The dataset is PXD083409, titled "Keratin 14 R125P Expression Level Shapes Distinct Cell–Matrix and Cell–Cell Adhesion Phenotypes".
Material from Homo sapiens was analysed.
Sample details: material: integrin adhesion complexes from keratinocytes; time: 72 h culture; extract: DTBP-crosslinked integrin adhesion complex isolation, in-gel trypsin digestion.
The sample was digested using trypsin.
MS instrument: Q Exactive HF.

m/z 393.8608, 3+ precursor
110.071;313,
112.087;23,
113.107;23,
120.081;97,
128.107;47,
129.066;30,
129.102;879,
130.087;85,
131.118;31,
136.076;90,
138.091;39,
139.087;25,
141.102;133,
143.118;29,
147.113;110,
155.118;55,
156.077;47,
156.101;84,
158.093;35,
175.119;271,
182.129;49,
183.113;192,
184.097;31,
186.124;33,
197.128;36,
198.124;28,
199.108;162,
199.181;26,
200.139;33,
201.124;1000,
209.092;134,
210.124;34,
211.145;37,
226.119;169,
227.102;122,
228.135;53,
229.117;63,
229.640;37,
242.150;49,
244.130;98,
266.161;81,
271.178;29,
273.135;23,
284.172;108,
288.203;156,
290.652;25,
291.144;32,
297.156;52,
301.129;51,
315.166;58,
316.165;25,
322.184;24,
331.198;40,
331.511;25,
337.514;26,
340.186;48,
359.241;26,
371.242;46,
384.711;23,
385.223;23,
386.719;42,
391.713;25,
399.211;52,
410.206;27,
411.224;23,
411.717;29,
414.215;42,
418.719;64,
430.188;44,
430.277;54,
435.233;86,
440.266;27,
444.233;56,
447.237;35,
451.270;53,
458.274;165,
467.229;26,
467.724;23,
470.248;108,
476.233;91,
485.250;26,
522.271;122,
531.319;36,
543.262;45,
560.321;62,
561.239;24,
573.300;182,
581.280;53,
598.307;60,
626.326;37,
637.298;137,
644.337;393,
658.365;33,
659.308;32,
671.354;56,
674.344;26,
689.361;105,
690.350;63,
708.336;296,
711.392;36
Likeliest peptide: DLDKADSM(+15.99)IR
Assignment confidence: 99%
Calculated mass: 1178.5601 Da; Source protein: Plectin (PLEC, Q15149); Protein positions: 578-587; Measured neutral mass: 1178.561 Da; Residues the ladder does not order: D1-L2, S7-M8
Peak annotations:
ion	m/z
imm(R-NH3)	112.087
y1-NH3	158.093
y1	175.119
a2	201.124
b2	229.117
y2-NH3	271.178
y2	288.203
internal DKA	315.166
y3-CH4SO	371.242
y7-CH4SO++	386.719
y7-NH3++	410.206
y7++	418.719
y8-CH4SO++	444.233
y4-CH4SO	458.274
y8-H2O++	467.229
y8++	476.233
y4	522.271
y5-CH4SO	573.300
y5	637.298
y6-CH4SO	644.337
y6	708.336